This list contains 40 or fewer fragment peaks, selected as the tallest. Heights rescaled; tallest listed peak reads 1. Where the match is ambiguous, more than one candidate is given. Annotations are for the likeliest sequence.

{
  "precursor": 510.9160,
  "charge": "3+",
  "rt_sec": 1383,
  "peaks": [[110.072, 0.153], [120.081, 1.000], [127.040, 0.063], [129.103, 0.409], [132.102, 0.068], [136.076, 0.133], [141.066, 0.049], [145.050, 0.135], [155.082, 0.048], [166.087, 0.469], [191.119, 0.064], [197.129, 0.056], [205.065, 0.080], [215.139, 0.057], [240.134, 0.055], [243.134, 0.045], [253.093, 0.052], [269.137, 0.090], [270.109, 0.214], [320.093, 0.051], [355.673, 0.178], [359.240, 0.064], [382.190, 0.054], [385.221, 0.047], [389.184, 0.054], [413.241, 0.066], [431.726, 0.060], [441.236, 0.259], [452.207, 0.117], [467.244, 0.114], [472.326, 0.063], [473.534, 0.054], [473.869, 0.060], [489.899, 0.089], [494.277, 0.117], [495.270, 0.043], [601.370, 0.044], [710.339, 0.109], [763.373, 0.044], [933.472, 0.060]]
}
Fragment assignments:
166.087  y1 +F
494.277  b4
763.373  b7 +PGD
382.190  b7++
431.726  b8++ +V
933.472  b9 +A
467.244  b9++
155.082  PG internal
205.065  M(+15.99)G internal
253.093  DH internal
270.109  PGD internal
320.093  M(+15.99)GD internal
110.072  Imm-H
120.081  Imm-F
Plausible peptides: {"KLDHPGDVAM(+15.99)GDLF": 0.90}
Chemical formula: C67H103N17O22S
Monoisotopic mass: 1529.7184 Da
Mass error: +5.1 ppm
Matched intensity: 50%
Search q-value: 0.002
Source protein: OmpA-like domain-containing protein (NITMOv2_0169, A0A0K2G6X2)
Position in protein: 80-93
Protein's organism: Nitrospira moscoviensis
Order not shown by the fragments: K1-H4, P5-D7, M10-L13

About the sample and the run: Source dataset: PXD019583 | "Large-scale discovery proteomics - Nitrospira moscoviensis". The sample material stems from Nitrospira moscoviensis. Experimental condition: strain: M-1; genome: NZ_CP011801.1; material: cells; medium: NOB mineral salts medium with nitrite; setting: membrane bioreactor, steady state; extract: membrane protein fraction (DDM solubilised). The digesting enzyme was chymotrypsin. Instrument used: Q Exactive.